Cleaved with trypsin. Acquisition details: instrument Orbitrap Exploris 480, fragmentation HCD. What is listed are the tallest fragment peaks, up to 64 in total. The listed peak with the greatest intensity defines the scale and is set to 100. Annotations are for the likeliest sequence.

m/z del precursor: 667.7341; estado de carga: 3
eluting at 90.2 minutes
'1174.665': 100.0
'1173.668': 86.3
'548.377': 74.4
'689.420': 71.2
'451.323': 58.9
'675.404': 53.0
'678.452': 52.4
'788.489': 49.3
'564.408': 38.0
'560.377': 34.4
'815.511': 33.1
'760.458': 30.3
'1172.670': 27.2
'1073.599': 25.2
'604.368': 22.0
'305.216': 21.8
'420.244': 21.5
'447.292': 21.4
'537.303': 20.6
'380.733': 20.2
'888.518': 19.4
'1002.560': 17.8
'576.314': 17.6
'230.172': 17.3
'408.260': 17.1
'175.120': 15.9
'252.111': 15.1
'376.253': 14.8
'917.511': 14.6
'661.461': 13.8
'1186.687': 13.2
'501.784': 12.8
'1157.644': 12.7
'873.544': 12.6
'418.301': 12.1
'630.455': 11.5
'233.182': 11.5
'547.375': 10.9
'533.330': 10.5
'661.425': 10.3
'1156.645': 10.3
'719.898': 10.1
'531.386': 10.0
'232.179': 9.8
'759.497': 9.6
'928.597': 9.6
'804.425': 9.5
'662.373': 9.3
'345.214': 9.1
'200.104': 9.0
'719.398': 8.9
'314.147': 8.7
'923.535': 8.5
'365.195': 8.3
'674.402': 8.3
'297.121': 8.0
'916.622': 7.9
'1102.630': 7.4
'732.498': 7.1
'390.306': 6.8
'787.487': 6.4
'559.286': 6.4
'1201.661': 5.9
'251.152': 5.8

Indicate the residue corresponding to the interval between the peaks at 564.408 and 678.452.
The spacing comes out at 114.044. That corresponds to asparagine (N), residue mass 114.043.

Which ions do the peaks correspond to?
- y1 +K[TMTpro], 451.32
- y2 +I, 564.41
- y3 +N, 678.45
- y4 +H, 815.51
- y4^2, 408.26
- y5 +L, 928.60
- b1 +[TMTpro]-A, 376.25
- b2 +A, 447.29
- b3 +L, 560.38
- b4 +E, 689.42
- b5 +A, 760.46
- b6 +Q, 888.52
- b7 +N, 1002.56
- b8 +A, 1073.60
- b9 +L, 1186.69
- b10^2 +H, 662.37
- b11^2 +N, 719.40
- y3-NH3, 661.43
- int(AQN), 314.15
- int(LHN), 365.20
- intact tag, 305.22
- b11^2 M+1, 719.90

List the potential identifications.
[TMTpro]-AALEAQNALHNIK[TMTpro]
Confidence: secure
Could also be: none

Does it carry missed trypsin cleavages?
Count: 0.

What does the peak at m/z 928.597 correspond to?
At m/z 928.597: y5, corresponding to the last 5 residues (LHNIK), charge 1+.